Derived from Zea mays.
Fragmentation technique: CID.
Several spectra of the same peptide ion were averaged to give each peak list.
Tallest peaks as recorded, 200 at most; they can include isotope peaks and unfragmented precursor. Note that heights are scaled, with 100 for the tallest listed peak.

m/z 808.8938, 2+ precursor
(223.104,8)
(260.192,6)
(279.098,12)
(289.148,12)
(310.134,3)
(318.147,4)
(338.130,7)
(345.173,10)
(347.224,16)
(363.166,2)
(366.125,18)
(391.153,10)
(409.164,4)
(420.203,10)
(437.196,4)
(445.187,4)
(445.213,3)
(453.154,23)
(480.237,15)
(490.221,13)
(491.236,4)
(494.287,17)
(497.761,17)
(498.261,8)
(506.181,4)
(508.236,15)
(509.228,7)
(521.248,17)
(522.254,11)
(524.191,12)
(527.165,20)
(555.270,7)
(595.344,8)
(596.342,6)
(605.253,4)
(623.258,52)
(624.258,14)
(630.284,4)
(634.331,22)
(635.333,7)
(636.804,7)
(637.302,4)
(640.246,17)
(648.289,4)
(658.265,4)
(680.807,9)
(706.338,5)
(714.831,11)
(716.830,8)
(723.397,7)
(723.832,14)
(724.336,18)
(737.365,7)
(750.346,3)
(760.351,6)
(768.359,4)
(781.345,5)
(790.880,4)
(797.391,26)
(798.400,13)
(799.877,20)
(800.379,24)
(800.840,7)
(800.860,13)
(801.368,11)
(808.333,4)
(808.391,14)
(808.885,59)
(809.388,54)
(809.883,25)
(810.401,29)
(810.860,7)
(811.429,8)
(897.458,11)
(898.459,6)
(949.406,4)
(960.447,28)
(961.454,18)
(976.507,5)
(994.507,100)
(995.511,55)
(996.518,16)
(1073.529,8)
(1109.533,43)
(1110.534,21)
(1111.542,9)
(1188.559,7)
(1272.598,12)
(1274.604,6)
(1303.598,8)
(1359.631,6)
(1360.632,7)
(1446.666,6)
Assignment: VASSYDPSSQTFSLK (secure)
Mods: none; Bond coverage: 11 of 14
Peak annotations:
mz,ion
260.192,y(2)
279.098,internal YD
338.130,internal SSY
345.173,b(4)
347.224,y(3)
366.125,internal SYD
409.164,internal ASSY
453.154,internal SSYD
480.237,a(5)
490.221,b(5)-18
494.287,y(4)
497.761,y(9)^2
498.261,y(9)^2 iso1
508.236,b(5)
555.270,y(10)^2
595.344,y(5)
596.342,y(5) iso1
605.253,b(6)-18
623.258,b(6)
624.258,b(6) iso1
636.804,y(11)^2
637.302,y(11)^2 iso1
648.289,internal PSSQTF
714.831,y(13)-18^2
723.397,y(6)
723.832,y(13)^2
724.336,y(13)^2 iso1
750.346,y(14)-18^2
799.877,p-18^2
800.379,p-17^2
808.885,p^2
809.388,p^2 iso1
809.883,p^2 iso2
897.458,y(8)
898.459,y(8) iso1
976.507,y(9)-18
994.507,y(9)
995.511,y(9) iso1
996.518,y(9) iso2
1109.533,y(10)
1110.534,y(10) iso1
1111.542,y(10) iso2
1272.598,y(11)
1359.631,y(12)
1360.632,y(12) iso1
1446.666,y(13)